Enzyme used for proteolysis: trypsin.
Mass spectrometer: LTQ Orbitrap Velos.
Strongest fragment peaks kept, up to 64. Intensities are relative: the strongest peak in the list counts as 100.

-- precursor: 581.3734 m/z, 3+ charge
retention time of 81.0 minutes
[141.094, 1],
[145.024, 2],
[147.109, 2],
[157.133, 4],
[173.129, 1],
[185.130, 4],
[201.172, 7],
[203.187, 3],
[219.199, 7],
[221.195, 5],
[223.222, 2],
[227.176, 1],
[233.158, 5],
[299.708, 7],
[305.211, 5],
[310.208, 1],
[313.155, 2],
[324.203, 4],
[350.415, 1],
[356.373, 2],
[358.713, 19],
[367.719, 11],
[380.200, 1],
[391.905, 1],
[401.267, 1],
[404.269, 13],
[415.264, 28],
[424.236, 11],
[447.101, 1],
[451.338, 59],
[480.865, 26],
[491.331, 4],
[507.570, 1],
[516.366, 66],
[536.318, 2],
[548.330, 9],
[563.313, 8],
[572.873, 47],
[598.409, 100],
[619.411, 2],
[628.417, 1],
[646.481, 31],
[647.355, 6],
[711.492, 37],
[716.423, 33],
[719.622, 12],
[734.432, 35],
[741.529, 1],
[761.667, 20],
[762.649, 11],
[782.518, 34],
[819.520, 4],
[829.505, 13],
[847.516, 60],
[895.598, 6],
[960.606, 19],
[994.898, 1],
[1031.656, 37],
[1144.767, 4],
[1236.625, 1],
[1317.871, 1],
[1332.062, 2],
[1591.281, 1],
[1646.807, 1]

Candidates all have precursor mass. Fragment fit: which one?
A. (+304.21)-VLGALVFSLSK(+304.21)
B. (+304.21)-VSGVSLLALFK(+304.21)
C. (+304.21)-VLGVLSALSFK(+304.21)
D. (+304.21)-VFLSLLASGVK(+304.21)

Best fit: B
How many b and y ions match? 1 for A, 13 for B, 4 for C and 1 for D.

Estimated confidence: firm
Interpreted peaks: y2 598.409; b6 847.516; y1 451.338; b8 1031.656; y3 711.492; b5 734.432; y4 782.518; b5-H2O 716.423; b7 960.606; b6-H2O 829.505; b1 404.269; b3 548.330; y2²⁺ 299.708; y5 895.598; whole tag 305.211; internal LA-CO 157.133; internal LA 185.130; b9 1144.767; b2 491.331; internal LL 227.176